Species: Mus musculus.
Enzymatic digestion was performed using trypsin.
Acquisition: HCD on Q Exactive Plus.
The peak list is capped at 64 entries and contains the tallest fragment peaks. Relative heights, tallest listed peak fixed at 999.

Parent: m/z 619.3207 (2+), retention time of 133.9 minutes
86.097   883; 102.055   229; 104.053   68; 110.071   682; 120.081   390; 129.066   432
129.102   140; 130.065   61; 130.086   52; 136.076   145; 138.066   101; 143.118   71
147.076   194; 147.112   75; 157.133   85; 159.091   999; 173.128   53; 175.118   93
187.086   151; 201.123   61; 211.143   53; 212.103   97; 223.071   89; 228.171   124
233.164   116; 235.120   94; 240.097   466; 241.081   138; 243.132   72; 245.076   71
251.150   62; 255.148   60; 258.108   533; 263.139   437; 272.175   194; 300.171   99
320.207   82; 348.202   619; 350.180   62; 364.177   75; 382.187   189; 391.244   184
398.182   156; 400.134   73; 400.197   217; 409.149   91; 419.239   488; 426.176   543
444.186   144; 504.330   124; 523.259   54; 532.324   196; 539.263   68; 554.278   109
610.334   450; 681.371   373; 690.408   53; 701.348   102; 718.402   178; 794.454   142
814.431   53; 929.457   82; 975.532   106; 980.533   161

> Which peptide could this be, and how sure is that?
EQWLAPLHPF (almost certain, 99%)

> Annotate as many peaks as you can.
263.139 → y2
400.197 → y3
610.334 → y5
681.371 → y6
794.454 → y7
980.533 → y8
258.108 → b2
444.186 → b3
382.187 → y3-H2O
240.097 → b2-H2O
241.081 → b2-NH3
426.176 → b3-H2O
539.263 → b4-H2O
102.055 → a1
211.143 → PL internal
235.120 → HP internal
251.150 → LH internal
272.175 → WL-CO internal
300.171 → WL internal
348.202 → PLH internal
419.239 → APLH internal
86.097 → Imm-L/I
110.071 → Imm-H
120.081 → Imm-F
159.091 → Imm-W

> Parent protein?
RasGAP-activating-like protein 1 (Rasal1, Q9Z268), residues 520 to 529.